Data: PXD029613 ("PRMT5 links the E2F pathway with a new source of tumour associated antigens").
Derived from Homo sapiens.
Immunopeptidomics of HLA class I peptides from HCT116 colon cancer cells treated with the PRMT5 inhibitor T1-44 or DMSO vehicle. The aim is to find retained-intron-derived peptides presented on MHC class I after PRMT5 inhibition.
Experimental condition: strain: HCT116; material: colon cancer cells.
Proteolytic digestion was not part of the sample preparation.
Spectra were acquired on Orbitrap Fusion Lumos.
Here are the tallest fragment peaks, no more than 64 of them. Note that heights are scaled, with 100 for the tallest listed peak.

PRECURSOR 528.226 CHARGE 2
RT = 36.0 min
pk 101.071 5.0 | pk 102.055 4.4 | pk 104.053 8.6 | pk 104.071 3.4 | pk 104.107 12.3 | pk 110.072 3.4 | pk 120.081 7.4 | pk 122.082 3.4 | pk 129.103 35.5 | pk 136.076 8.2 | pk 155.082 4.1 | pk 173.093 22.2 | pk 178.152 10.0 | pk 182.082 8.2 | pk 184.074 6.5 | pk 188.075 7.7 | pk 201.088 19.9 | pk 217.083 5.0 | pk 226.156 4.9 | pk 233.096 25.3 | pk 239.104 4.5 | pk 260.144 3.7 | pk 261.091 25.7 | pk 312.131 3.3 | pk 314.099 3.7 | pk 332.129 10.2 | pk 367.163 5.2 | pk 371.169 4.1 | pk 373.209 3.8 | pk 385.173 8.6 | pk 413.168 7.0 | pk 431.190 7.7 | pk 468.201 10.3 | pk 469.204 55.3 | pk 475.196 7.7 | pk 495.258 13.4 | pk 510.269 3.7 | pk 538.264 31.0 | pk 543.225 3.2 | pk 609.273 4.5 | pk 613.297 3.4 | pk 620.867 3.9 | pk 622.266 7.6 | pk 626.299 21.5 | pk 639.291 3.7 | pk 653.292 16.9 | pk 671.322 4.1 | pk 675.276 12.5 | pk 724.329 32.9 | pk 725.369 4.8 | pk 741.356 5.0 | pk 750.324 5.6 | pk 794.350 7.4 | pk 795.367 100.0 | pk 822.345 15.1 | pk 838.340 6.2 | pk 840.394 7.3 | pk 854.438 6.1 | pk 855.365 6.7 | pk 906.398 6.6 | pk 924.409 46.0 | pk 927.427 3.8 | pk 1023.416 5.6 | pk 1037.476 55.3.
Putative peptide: MEAADYREA
Confidence: almost certain
Modified residues: none
Molecular formula: C43H66N12O17S
Explained intensity: 42%
Cleavages seen: 5 of 8
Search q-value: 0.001
Source protein: Src substrate cortactin (CTTN, Q14247)
Position in protein: 448-456
Taxon: Homo sapiens
Observed mass: 1054.437 Da
Order taken from the database: Y6-A9
Interpreted peaks: 102.06 = immonium E | 104.05 = immonium M | 136.08 = immonium Y | 201.09 = y_2-H2O | 233.10 = a_2 | 261.09 = b_2 | 332.13 = b_3 | 475.20 = b_8-NH3 2+ | 538.26 = y_4 | 653.29 = y_5 | 724.33 = y_6 | 795.37 = y_7 | 906.40 = y_8-H2O | 924.41 = y_8